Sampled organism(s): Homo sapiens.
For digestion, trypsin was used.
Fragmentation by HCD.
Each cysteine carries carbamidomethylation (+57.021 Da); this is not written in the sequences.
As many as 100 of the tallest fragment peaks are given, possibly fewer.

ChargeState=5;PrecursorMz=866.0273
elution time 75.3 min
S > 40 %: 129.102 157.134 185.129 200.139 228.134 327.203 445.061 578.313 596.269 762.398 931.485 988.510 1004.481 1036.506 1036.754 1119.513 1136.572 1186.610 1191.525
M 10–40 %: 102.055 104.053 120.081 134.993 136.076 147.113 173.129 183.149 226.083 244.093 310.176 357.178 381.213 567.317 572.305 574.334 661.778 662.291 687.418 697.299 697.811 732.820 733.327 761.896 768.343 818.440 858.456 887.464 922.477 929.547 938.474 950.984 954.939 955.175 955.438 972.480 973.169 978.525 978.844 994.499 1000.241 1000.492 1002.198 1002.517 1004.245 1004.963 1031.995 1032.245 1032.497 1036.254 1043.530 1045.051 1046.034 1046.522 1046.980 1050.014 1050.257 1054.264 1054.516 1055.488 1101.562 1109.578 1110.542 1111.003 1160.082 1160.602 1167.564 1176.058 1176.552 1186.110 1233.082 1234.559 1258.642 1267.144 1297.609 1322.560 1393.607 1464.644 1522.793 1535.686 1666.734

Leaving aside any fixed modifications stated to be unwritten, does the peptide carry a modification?
No, there is none to report.

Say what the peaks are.
147.113 = y1, 310.176 = y2, 381.213 = y3, 567.317 = y5, 1522.793 = y13, 761.896 = y13++, 818.440 = y14++, 578.313 = y15+++, 931.485 = y16++, 988.510 = y17++, 1045.051 = y18++, 1109.578 = y19++, 1160.082 = y20++, 887.464 = y23+++, 978.525 = y26+++, 1002.198 = y27+++, 185.129 = b2, 1191.525 = b10, 596.269 = b10++, 1322.560 = b11, 661.778 = b11++, 1393.607 = b12, 697.299 = b12++, 1464.644 = b13, 732.820 = b13++, 1535.686 = b14, 768.343 = b14++, 1666.734 = b15, 954.939 = b17++, 1004.481 = b18++, 1119.513 = b20++, 1176.058 = b21++, 1233.082 = b22++, 1297.609 = b23++, 129.102 = y1-H2O, 858.456 = y15-NH3++, 922.477 = y16-H2O++, 1111.003 = b20-NH3++, 157.134 = a2, 200.139 = internal LN-CO, 226.083 = internal NE-H2O, 228.134 = internal LN, 244.093 = internal NE, 357.178 = internal ELN, 102.055 = immonium E, 104.053 = immonium M, 136.076 = immonium Y, 733.327 = b13++ M+1, 762.398 = y13++ M+1, 955.438 = b17++ M+1, 1176.552 = b21++ M+1

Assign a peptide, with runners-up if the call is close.
LAEQAERYDDMAAAMKNVTELNEPLSNEERNLLSVAYK (prob. 0.99)